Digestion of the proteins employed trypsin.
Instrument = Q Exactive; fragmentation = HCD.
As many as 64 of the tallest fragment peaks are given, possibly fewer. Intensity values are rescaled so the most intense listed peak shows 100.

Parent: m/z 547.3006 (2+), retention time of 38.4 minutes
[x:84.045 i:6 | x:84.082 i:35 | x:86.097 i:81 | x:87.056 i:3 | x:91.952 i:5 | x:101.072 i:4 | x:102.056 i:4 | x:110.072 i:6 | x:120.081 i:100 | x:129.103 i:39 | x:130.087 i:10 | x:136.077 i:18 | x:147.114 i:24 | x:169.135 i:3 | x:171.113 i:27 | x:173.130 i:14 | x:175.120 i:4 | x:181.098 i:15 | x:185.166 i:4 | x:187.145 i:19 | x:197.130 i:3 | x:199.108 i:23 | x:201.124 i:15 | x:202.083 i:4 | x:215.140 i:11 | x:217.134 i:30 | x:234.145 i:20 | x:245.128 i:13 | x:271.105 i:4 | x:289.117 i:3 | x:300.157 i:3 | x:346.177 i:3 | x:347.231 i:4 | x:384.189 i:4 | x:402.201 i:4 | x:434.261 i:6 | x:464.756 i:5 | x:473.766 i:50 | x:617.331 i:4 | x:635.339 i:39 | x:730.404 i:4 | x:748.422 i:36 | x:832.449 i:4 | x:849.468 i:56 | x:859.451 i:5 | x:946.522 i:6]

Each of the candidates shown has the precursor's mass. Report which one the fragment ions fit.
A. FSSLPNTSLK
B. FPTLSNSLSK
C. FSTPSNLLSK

B; FPTLSNSLSK. The counts of b and y ions that match are 4 for A, 11 for B and 5 for C.

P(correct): 0.99
Fragment ions: {"120.081": "imm F", "86.097": "imm L/I", "849.468": "y8", "473.766": "y9++", "635.339": "y6", "129.103": "y1-H2O", "748.422": "y7", "84.082": "imm K-NH3", "217.134": "a2", "171.113": "PT-CO internal", "147.114": "y1", "199.108": "PT internal", "234.145": "y2", "187.145": "TL-CO internal", "201.124": "LS internal", "181.098": "PT-H2O internal", "173.130": "LS-CO internal", "245.128": "b2", "215.140": "TL internal", "130.087": "y1-NH3", "434.261": "y4", "946.522": "y9", "464.756": "y9-H2O++", "271.105": "SNS-H2O internal", "202.083": "SN internal", "347.231": "y3", "402.201": "LSNS internal", "617.331": "y6-H2O", "832.449": "y8-NH3", "730.404": "y7-H2O", "87.056": "imm N", "289.117": "SNS internal", "346.177": "b3", "197.130": "TL-H2O internal"}